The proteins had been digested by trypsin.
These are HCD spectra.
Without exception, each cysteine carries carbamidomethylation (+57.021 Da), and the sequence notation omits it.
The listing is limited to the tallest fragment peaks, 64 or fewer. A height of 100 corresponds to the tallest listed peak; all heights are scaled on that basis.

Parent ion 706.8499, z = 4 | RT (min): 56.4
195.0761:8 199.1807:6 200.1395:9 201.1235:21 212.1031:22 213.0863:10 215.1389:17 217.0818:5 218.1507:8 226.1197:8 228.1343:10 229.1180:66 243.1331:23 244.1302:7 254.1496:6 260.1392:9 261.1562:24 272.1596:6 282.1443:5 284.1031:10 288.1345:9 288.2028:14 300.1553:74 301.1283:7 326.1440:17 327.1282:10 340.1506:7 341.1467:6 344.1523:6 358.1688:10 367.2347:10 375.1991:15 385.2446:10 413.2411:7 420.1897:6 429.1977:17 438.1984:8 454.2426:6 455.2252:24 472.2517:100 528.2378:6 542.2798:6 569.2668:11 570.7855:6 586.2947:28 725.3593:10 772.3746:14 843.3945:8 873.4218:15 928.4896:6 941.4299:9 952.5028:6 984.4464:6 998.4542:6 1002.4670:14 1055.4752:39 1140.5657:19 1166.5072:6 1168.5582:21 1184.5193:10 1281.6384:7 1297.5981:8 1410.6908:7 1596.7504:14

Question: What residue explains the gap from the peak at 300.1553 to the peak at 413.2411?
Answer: The residue matching the gap of 113.0858 is leucine or isoleucine (L/I), residue mass 113.0841.

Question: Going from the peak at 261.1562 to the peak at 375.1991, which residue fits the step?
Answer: The spacing of 114.0429 matches asparagine (N), whose residue mass is 114.0429.

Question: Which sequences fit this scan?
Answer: LDALEPDNRIESEGGLIETWNPNNK, probability 99%

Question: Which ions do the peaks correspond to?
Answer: a2 (201.1235), int. NP (212.1031), int. PD (213.0863), int. LE-CO (215.1389), int. ES (217.0818), int. GGL (228.1343), b2 (229.1180), int. LE (243.1331), y2-NH3 (244.1302), int. TW-CO (260.1392), y2 (261.1562), a3 (272.1596), b3-H2O (282.1443), int. TW (288.1345), b3 (300.1553), int. WN (301.1283), int. NPN (326.1440), int. PDN (327.1282), y3-NH3 (358.1688), y3 (375.1991), a4 (385.2446), b4 (413.2411), int. DALE (429.1977), y4-H2O (454.2426), y4-NH3 (455.2252), y4 (472.2517), b5 (542.2798), y5-NH3 (569.2668), y5 (586.2947), int. PDNRIE (725.3593), y6 (772.3746), y7 (873.4218), y8-H2O (984.4464), y8 (1002.4670), b21-NH3++ (1168.5582), b15 (1596.7504)

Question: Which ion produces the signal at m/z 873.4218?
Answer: mz=873.4218; ion=y7; description=the last 7 residues (TWNPNNK), charge 1+

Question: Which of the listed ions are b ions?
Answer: b2, b3, b4, b5 and b15.

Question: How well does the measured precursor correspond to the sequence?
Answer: Calculated m/z 706.8492 implies an error of +1.1 ppm.

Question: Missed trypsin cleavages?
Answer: Cleavage did not occur after R9; the total is 1.